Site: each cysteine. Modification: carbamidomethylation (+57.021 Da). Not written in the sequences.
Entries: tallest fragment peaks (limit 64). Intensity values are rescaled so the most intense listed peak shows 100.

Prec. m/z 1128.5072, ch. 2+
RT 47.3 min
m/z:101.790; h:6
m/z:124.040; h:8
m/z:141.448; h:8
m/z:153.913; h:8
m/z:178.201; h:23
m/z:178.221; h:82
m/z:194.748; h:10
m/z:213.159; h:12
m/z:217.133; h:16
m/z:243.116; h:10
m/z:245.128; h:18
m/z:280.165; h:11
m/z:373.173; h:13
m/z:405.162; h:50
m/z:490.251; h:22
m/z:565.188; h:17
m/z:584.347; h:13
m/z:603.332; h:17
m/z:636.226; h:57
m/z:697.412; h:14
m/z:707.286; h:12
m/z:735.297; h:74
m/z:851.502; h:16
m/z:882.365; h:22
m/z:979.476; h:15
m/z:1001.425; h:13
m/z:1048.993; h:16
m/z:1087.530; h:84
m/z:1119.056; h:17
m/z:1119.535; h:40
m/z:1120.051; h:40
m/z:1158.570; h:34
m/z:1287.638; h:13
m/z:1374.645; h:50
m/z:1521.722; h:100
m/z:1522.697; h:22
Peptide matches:
#1 PFCCAVFSEAPNSWIVEDK	0.99
PTMs: only the fixed ones | Formula: C101H146N24O31S2 | Precursor mass error: -1.3 ppm | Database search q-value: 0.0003 | Observed mass: 2255.000 Da | Cleavage: one end was not made by the enzyme
Fragment ions:
m/z:101.790; h:6; id:unknown
m/z:124.040; h:8; id:unknown
m/z:141.448; h:8; id:unknown
m/z:153.913; h:8; id:unknown
m/z:178.201; h:23; id:unknown
m/z:178.221; h:82; id:unknown
m/z:194.748; h:10; id:unknown
m/z:213.159; h:12; id:internal IV
m/z:217.133; h:16; id:a2
m/z:243.116; h:10; id:unknown
m/z:245.128; h:18; id:b2
m/z:280.165; h:11; id:unknown
m/z:373.173; h:13; id:y3-H2O
m/z:405.162; h:50; id:b3
m/z:490.251; h:22; id:y4
m/z:565.188; h:17; id:b4
m/z:584.347; h:13; id:unknown
m/z:603.332; h:17; id:y5
m/z:636.226; h:57; id:b5
m/z:697.412; h:14; id:unknown
m/z:707.286; h:12; id:unknown
m/z:735.297; h:74; id:b6
m/z:851.502; h:16; id:unknown
m/z:882.365; h:22; id:b7
m/z:979.476; h:15; id:unknown
m/z:1001.425; h:13; id:unknown
m/z:1048.993; h:16; id:unknown
m/z:1087.530; h:84; id:y9
m/z:1119.056; h:17; id:unknown
m/z:1119.535; h:40; id:unknown
m/z:1120.051; h:40; id:unknown
m/z:1158.570; h:34; id:y10
m/z:1287.638; h:13; id:y11
m/z:1374.645; h:50; id:y12
m/z:1521.722; h:100; id:y13
m/z:1522.697; h:22; id:unknown

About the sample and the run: Conditions of this sample: run type: standard; material: synthetic tryptic peptide pool. Spectra from Orbitrap Fusion ETD, fragmentation method HCD. Source: synthetic peptides.